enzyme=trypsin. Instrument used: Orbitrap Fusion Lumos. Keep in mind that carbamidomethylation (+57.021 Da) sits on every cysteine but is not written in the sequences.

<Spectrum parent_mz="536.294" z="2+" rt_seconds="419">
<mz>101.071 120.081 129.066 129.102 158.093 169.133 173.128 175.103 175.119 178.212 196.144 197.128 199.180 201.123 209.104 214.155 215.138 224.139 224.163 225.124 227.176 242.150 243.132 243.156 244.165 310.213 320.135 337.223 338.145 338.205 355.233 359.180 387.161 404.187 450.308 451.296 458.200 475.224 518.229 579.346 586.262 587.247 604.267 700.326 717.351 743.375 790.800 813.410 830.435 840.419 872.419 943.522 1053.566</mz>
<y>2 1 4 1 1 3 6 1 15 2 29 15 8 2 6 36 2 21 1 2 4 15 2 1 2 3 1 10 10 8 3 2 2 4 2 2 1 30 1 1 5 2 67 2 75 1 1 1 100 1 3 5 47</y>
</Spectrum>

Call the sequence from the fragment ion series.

With a charge of 2+, the precursor at m/z 536.294 amounts to 1070.573 Da as a neutral molecule.

Take water plus a proton (19.018) as the start and read the y series from the C-terminus:
y1 175.119: +156.101 = R
y3 404.187: +229.068 = possibly D + N (order not shown)
y4 475.224: +71.037 = A
y5 604.267: +129.043 = E
y6 717.351: +113.084 = L/I
y7 830.435: +113.084 = L/I
y8 943.522: +113.087 = L/I
Remainder from the last y ion to MH+: 128.06 = Q

b series | from N-terminus | start H+ (1.007):
b2 242.150: +241.143 = possibly L/I + Q (order not shown)
b3 355.233: +113.083 = L/I

What the steps support is QLLLEA[gap 229.068]R; they leave the rest open. Leu and Ile weigh the same, so both are written L.

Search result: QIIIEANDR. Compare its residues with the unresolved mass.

Gap 229.068 -> ND (229.070)
The peptide's calculated mass is 1070.572 Da.

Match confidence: confident, 99%
Marked peaks: 101.071 a1 | 158.093 y1-NH3 | 175.119 y1 | 199.180 internal II-CO | 214.155 a2 | 215.138 internal IE-CO | 224.139 b2-H2O | 225.124 b2-NH3 | 227.176 internal II | 242.150 b2 | 243.132 internal IE | 337.223 b3-H2O | 338.205 b3-NH3 | 355.233 b3 | 359.180 y6²⁺ | 387.161 y3-NH3 | 404.187 y3 | 450.308 b4-H2O | 451.296 b4-NH3 | 458.200 y4-NH3 | 475.224 y4 | 579.346 b5-H2O | 586.262 y5-H2O | 604.267 y5 | 700.326 y6-NH3 | 717.351 y6 | 813.410 y7-NH3 | 830.435 y7 | 943.522 y8